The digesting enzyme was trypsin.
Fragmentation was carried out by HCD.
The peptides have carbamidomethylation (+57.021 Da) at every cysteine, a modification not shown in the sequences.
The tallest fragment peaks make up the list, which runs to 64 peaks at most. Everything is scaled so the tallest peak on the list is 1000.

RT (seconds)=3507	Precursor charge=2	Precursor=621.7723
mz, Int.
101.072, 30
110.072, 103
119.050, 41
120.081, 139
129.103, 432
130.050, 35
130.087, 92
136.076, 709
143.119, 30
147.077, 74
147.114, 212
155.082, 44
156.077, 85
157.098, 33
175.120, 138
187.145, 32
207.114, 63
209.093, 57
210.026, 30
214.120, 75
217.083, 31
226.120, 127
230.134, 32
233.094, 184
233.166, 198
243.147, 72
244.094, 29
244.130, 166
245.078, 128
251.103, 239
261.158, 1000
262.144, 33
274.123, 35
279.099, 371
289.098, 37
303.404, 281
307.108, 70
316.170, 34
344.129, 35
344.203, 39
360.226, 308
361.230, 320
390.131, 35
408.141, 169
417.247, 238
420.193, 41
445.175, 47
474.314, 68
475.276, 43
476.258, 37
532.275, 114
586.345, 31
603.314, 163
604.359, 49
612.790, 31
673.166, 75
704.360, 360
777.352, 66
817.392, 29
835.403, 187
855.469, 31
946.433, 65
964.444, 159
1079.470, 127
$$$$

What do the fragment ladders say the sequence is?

Precursor at m/z 621.7723 and 2+, hence neutral mass 1241.530 Da.

y ions read from the C-terminal end; the starting point is water plus a proton (19.018):
y1 147.114: +128.096 = K
y2 261.158: +114.044 = N
y3 360.226: +99.068 = V
y4 417.247: +57.021 = G
y5 532.275: +115.028 = D
y6 603.314: +71.039 = A
y7 704.360: +101.046 = T
y8 835.403: +131.043 = M
y9 964.444: +129.041 = E
y10 1079.470: +115.026 = D
The last y ion falls 163.07 short of MH+, which corresponds to Y

b ions in order from the N-terminus, measured from a proton (1.007):
b2 279.099: +278.092 = a gap (could be D + Y, or F + M, or M + M(+15.99), in either order)
b3 408.141: +129.042 = E

Assigned peptide YDEMTADGVNK, theoretical mass 1241.523 Da.

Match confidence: 0.99
Identified fragments:
ion	m/z
y2	261.158
immonium Y	136.076
y1-H2O	129.103
b2	279.099
y7	704.360
y3	360.226
a2	251.103
y4	417.247
y1	147.114
y8	835.403
b3	408.141
y2-NH3	244.130
y6	603.314
y9	964.444
internal DE	245.078
y10	1079.470
y5	532.275
y1-NH3	130.087
internal VN	214.120
y2-H2O	243.147
y9-H2O	946.433
b3-H2O	390.131
internal GV	157.098
internal DE-CO	217.083
y8-H2O	817.392
internal ADG	244.094